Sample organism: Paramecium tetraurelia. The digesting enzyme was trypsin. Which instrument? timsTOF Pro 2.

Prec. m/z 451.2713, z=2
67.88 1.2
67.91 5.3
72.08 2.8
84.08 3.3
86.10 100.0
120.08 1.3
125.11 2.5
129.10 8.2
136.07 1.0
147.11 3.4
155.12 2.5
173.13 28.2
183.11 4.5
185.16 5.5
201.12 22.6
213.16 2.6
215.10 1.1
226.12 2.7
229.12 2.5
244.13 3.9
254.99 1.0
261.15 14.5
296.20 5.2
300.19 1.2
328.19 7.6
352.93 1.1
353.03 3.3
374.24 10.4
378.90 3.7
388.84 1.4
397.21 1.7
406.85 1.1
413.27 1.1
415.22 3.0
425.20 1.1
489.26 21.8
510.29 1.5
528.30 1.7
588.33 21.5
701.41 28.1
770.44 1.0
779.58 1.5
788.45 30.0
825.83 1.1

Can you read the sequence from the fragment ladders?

Precursor at m/z 451.2713 and 2+, hence neutral mass 900.528 Da.

y series (read from the C-terminus; start 19.018, water plus a proton):
y1 147.11: +128.09 = K
y2 261.15: +114.04 = N
y3 374.24: +113.09 = L/I
y4 489.26: +115.02 = D
y5 588.33: +99.07 = V
y6 701.41: +113.08 = L/I
y7 788.45: +87.04 = S
Beyond the last y ion, up to the whole peptide (MH+): 113.09 = L/I

With a proton (1.007) as the starting point, the b ladder from the N-terminus reads:
b2 201.12: +200.11 = a gap that could be L/I + S, or T + V
b4 413.27: +212.15 = a gap that could be L/I + V
b5 528.30: +115.03 = D
Taking water and the last b ion from MH+ leaves 355.22 = residues not identified by this step

LSLVDLNK, calculated mass 900.528 Da, is the peptide that was matched. Note that the steps do not separate L from I.

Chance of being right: 0.99
Peak annotations:
86.10,imm. L/I
788.45,y7
173.13,a2
701.41,y6
201.12,b2
489.26,y4
588.33,y5
261.15,y2
374.24,y3
129.10,y1-H2O
328.19,internal-LVD
185.16,internal-LV-CO
296.20,b3-H2O
183.11,b2-H2O
244.13,y2-NH3
147.11,y1
84.08,imm. K-NH3
415.22,internal-SLVD
72.08,imm. V
213.16,internal-LV
229.12,internal-DL
528.30,b5
510.29,b5-H2O
300.19,internal-SLV
215.10,internal-VD
413.27,b4
770.44,y7-H2O